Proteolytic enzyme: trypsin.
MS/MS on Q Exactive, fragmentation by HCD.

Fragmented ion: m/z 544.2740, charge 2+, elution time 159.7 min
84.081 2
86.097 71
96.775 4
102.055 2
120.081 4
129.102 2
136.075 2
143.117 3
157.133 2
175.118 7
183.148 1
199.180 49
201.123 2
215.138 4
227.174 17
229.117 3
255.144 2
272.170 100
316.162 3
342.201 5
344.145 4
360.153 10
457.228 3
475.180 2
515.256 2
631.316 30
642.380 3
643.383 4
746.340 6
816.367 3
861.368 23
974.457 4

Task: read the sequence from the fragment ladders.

Neutral mass 1086.533 Da (precursor m/z 544.2740, 2+).

With water plus a proton (19.018) as the starting point, the y ladder from the C-terminus reads:
y1 175.118: +156.100 = R
y2 272.170: +97.052 = P
y 631.316: +359.146 = a gap, not read here
y 746.340: +115.024 = D
y 861.368: +115.028 = D
y 974.457: +113.089 = L/I
Last y ion to MH+: 113.08 = L/I

Beginning at a proton (1.007), read the b ions from the N-terminus:
b2 227.174: +226.167 = possibly L/I + L/I
b3 342.201: +115.027 = D
b4 457.228: +115.027 = D
b 816.367: +359.139 = a gap, not read here
From the final b ion to the whole peptide (MH+ minus water): 253.16 = a gap consistent with P + R

What the steps support is LLDD(359.139 Da)PR; they leave the rest open. L is written for L/I.

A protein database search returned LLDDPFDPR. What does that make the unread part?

Gap 359.139 -> PFD (359.148)
Its calculated mass is 1086.535 Da, and the precursor gives 1086.533.

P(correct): 0.99
Fragment matches: 86.097: immonium L/I; 120.081: immonium F; 175.118: y1; 199.180: a2; 201.123: internal-LD-CO; 227.174: b2; 229.117: internal-LD; 255.144: y2-NH3; 272.170: y2; 316.162: y5++; 342.201: b3; 344.145: internal-LDD; 360.153: internal-DPF; 457.228: b4; 475.180: internal-DDPF; 631.316: y5; 746.340: y6; 816.367: b7; 861.368: y7; 974.457: y8